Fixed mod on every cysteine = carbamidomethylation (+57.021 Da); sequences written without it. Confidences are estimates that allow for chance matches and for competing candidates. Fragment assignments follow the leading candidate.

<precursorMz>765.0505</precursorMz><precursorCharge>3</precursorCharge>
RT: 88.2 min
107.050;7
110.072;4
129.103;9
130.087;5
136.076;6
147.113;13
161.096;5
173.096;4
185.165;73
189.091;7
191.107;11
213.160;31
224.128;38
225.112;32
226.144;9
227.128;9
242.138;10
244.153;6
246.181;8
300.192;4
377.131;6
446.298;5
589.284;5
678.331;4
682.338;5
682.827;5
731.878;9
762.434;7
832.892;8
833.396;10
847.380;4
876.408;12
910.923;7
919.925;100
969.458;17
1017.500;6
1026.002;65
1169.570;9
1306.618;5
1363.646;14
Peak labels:
ion	m/z
immonium H	110.072
y1-H2O	129.103
y1-NH3	130.087
immonium Y	136.076
y1	147.113
internal IV-CO	185.165
internal IV	213.160
y2	246.181
internal IVS	300.192
internal SSSD	377.131
y4	446.298
y7	762.434
y15++	832.892
y15++ 13C	833.396
y16++	876.408
y17-H2O++	910.923
y17++	919.925
y18++	969.458
y19++	1026.002
y10	1169.570
y11	1306.618
y12	1363.646
Best candidate: LKIVSSSDVGHDEYSTQSLVK isolated at M+1
Certainty: highly likely
Elemental formula: C99H162N26O36
Theoretical neutral mass: 2291.1645 Da
Share of listed intensity explained: 71%
Cleavages seen: 12 of 20
From protein: Spectrin beta chain, non-erythrocytic 1 (SPTBN1, Q01082)
Position in protein: 764-784
Organism: Homo sapiens

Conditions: This one is from Homo sapiens. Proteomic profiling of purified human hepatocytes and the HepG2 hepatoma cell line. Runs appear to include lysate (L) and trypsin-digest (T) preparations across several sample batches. Sample conditions: method: Q Exactive, LC-MS/MS. Fragmentation: HCD.